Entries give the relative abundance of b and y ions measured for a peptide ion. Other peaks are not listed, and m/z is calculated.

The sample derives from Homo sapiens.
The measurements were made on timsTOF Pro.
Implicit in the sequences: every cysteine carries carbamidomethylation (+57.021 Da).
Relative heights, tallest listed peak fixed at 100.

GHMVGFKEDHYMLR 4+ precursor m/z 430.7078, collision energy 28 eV
    '195.088': 41 <b2>
    '288.203': 54 <y2>
    '326.128': 81 <b3>
    '379.194': 29 <b7 2+>
    '419.243': 90 <y3>
    '425.197': 38 <b4>
    '482.218': 19 <b5>
    '482.221': 26 <y7 2+>
    '546.269': 50 <y8 2+>
    '582.307': 100 <y4>
    '629.286': 26 <b6>
    '648.314': 17 <y10 2+>
    '719.366': 36 <y5>
    '757.381': 8 <b7>
    '834.393': 31 <y6>
    '963.435': 27 <y7>
    '1091.530': 14 <y8>

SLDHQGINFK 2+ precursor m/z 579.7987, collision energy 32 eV
    '294.181': 68 <y2>
    '316.150': 62 <b3>
    '408.224': 85 <y3>
    '453.209': 75 <b4>
    '578.330': 76 <y5>
    '581.268': 63 <b5>
    '638.289': 100 <b6>
    '706.388': 63 <y6>
    '751.373': 56 <b7>
    '843.447': 33 <y7>
    '865.416': 26 <b8>
    '958.474': 25 <y8>
    '1012.485': 12 <b9>

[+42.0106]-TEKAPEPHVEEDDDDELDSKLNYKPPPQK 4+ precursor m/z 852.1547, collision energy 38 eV
    '372.224': 44 <y3>
    '401.203': 49 <b3>
    '466.727': 100 <b8 2+>
    '469.277': 48 <y4>
    '472.240': 97 <b4>
    '516.261': 57 <b9 2+>
    '542.811': 45 <y9 2+>
    '566.330': 95 <y5>
    '569.293': 18 <b5>
    '580.783': 82 <b10 2+>
    '645.304': 69 <b11 2+>
    '650.375': 44 <y11 2+>
    '694.425': 76 <y6>
    '698.336': 65 <b6>
    '702.818': 9 <b12 2+>
    '707.888': 12 <y12 2+>
    '760.331': 80 <b13 2+>
    '795.388': 33 <b7>
    '817.844': 25 <b14 2+>
    '828.951': 59 <y14 2+>
    '857.488': 45 <y7>
    '875.358': 64 <b15 2+>
    '886.465': 9 <y15 2+>
    '932.447': 61 <b8>
    '939.879': 43 <b16 2+>
    '943.978': 9 <y16 2+>
    '971.531': 41 <y8>
    '1001.492': 12 <y17 2+>
    '1053.935': 67 <b18 2+>
    '1059.005': 28 <y18 2+>
    '1084.615': 9 <y9>
    '1097.451': 21 <b19 2+>
    '1123.527': 38 <y19 2+>
    '1161.498': 30 <b20 2+>
    '1188.048': 39 <y20 2+>
    '1237.582': 21 <y21 2+>

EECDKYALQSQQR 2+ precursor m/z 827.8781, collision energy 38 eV
    '303.178': 10 <y2>
    '419.123': 77 <b3>
    '431.236': 42 <y3>
    '518.268': 65 <y4>
    '534.150': 63 <b4>
    '646.327': 100 <y5>
    '662.245': 36 <b5>
    '759.411': 93 <y6>
    '825.308': 52 <b6>
    '830.448': 97 <y7>
    '896.345': 41 <b7>
    '993.511': 30 <y8>
    '1009.430': 42 <b8>
    '1121.606': 8 <y9>
    '1224.520': 9 <b10>
    '1236.633': 8 <y10>
    '1352.579': 54 <b11>
    '1480.637': 21 <b12>

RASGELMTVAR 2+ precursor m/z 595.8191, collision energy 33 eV
    '315.178': 47 <b3>
    '446.272': 42 <y4>
    '501.242': 32 <b5>
    '577.313': 46 <y5>
    '614.326': 72 <b6>
    '690.397': 100 <y6>
    '745.366': 33 <b7>
    '819.439': 12 <y7>
    '846.414': 25 <b8>
    '963.493': 30 <y9>
    '1034.530': 37 <y10>

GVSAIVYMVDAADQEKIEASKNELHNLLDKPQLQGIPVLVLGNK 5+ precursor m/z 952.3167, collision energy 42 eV
    '315.166': 33 <b4>
    '318.177': 26 <y3>
    '428.250': 31 <b5>
    '431.261': 29 <y4>
    '527.319': 26 <b6>
    '690.382': 29 <b7>
    '738.451': 45 <y14 2+>
    '802.498': 79 <y15 2+>
    '839.411': 73 <b16 2+>
    '839.535': 57 <y8>
    '952.619': 73 <y9>
    '960.475': 64 <b18 2+>
    '1039.509': 58 <b20 2+>
    '1098.647': 100 <y20 2+>

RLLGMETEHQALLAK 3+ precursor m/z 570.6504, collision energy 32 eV
    '331.234': 41 <y3>
    '383.277': 24 <b3>
    '440.298': 70 <b4>
    '465.739': 22 <b8 2+>
    '505.785': 58 <y9 2+>
    '534.269': 27 <b9 2+>
    '570.306': 96 <y10 2+>
    '571.338': 47 <b5>
    '598.298': 65 <b10 2+>
    '633.817': 100 <b11 2+>
    '643.414': 26 <y6>
    '690.359': 23 <b12 2+>
    '700.381': 45 <b6>
    '720.879': 79 <y13 2+>
    '746.901': 35 <b13 2+>
    '780.473': 11 <y7>
    '801.429': 21 <b7>
    '930.471': 20 <b8>
    '1010.563': 38 <y9>

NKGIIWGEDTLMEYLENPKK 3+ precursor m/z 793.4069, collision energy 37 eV
    '243.145': 25 <b2>
    '275.208': 23 <y2>
    '300.167': 49 <b3>
    '372.261': 20 <y3>
    '413.251': 47 <b4>
    '446.250': 70 <y7 2+>
    '486.303': 53 <y4>
    '507.256': 8 <b9 2+>
    '510.772': 61 <y8 2+>
    '526.335': 92 <b5>
    '557.780': 77 <b10 2+>
    '576.292': 35 <y9 2+>
    '614.322': 76 <b11 2+>
    '615.346': 85 <y5>
    '632.834': 42 <y10 2+>
    '679.842': 34 <b12 2+>
    '683.358': 54 <y11 2+>
    '712.414': 53 <b6>
    '728.430': 55 <y6>
    '740.871': 30 <y12 2+>
    '744.364': 20 <b13 2+>
    '769.436': 43 <b7>
    '825.895': 50 <b14 2+>
    '833.903': 9 <y14 2+>
    '891.493': 100 <y7>
    '898.478': 47 <b8>
    '926.943': 49 <y15 2+>
    '946.959': 11 <b16 2+>
    '983.485': 74 <y16 2+>
    '1013.505': 50 <b9>
    '1020.536': 66 <y8>
    '1040.027': 48 <y17 2+>
    '1052.506': 18 <b18 2+>
    '1068.538': 51 <y18 2+>
    '1114.553': 34 <b10>
    '1116.554': 34 <b19 2+>
    '1151.577': 47 <y9>
    '1227.637': 22 <b11>
    '1365.708': 9 <y11>
    '1487.720': 35 <b13>

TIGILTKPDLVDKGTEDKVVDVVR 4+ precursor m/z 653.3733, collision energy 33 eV
    '215.139': 47 <b2>
    '272.160': 35 <b3>
    '373.256': 85 <y3>
    '385.245': 11 <b4>
    '465.274': 34 <y8 2+>
    '470.279': 36 <b9 2+>
    '488.283': 42 <y4>
    '498.329': 18 <b5>
    '580.320': 49 <y10 2+>
    '587.351': 100 <y5>
    '599.376': 35 <b6>
    '608.830': 38 <y11 2+>
    '672.878': 31 <y12 2+>
    '686.420': 21 <y6>
    '727.471': 23 <b7>
    '730.391': 42 <y13 2+>
    '779.925': 11 <y14 2+>
    '814.515': 30 <y7>
    '824.524': 28 <b8>
    '841.472': 19 <b16 2+>
    '929.541': 32 <y8>
    '939.551': 30 <b9>
    '942.507': 82 <y17 2+>
    '963.033': 34 <b18 2+>
    '1006.555': 41 <y18 2+>
    '1012.567': 33 <b19 2+>
    '1057.079': 8 <y19 2+>
    '1058.584': 36 <y9>
    '1113.621': 31 <y20 2+>
    '1216.653': 9 <y11>
    '1459.775': 25 <y13>

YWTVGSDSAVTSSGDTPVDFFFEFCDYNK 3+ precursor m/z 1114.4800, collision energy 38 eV
    '350.150': 11 <b2>
    '424.219': 79 <y3>
    '451.198': 50 <b3>
    '539.246': 53 <y4>
    '550.266': 68 <b4>
    '561.732': 57 <y8 2+>
    '635.266': 82 <y9 2+>
    '699.277': 39 <y5>
    '708.800': 75 <y10 2+>
    '766.314': 50 <y11 2+>
    '809.346': 39 <b7>
    '846.345': 60 <y6>
    '864.374': 60 <y13 2+>
    '896.378': 24 <b8>
    '914.898': 47 <y14 2+>
    '967.416': 51 <b9>
    '972.411': 40 <y15 2+>
    '975.388': 54 <y7>
    '1000.922': 53 <y16 2+>
    '1044.438': 83 <y17 2+>
    '1066.484': 50 <b10>
    '1087.954': 100 <y18 2+>
    '1122.456': 12 <y8>
    '1138.478': 92 <y19 2+>
    '1167.532': 33 <b11>
    '1254.564': 60 <b12>
    '1269.525': 11 <y9>
    '1341.596': 23 <b13>
    '1531.620': 41 <y11>

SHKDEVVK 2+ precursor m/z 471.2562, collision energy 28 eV
    '225.098': 100 <b2>
    '246.181': 75 <y2>
    '589.319': 38 <y5>
    '597.263': 90 <b5>
    '696.331': 76 <b6>
    '717.414': 76 <y6>
    '795.400': 43 <b7>

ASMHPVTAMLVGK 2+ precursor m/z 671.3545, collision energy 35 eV
    '303.203': 49 <y3>
    '416.287': 64 <y4>
    '427.176': 52 <b4>
    '524.229': 63 <b5>
    '547.327': 36 <y5>
    '618.364': 32 <y6>
    '623.297': 40 <b6>
    '719.412': 54 <y7>
    '724.345': 41 <b7>
    '795.382': 8 <b8>
    '818.480': 20 <y8>
    '915.533': 100 <y9>
    '926.422': 42 <b9>
    '1039.506': 62 <b10>
    '1052.592': 22 <y10>
    '1138.575': 26 <b11>
    '1195.596': 42 <b12>

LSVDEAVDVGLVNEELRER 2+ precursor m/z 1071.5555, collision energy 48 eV
    '415.219': 56 <b4>
    '544.261': 13 <b5>
    '615.298': 100 <b6>
    '702.389': 43 <y5>
    '714.367': 29 <b7>
    '829.394': 27 <b8>
    '1197.636': 65 <b12>

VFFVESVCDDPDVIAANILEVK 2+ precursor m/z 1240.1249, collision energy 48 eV
    '375.224': 33 <y3>
    '394.213': 85 <b3>
    '488.308': 46 <y4>
    '493.281': 74 <b4>
    '601.392': 43 <y5>
    '709.356': 51 <b6>
    '715.435': 14 <y6>
    '786.472': 100 <y7>
    '808.424': 30 <b7>
    '857.509': 29 <y8>
    '970.593': 80 <y9>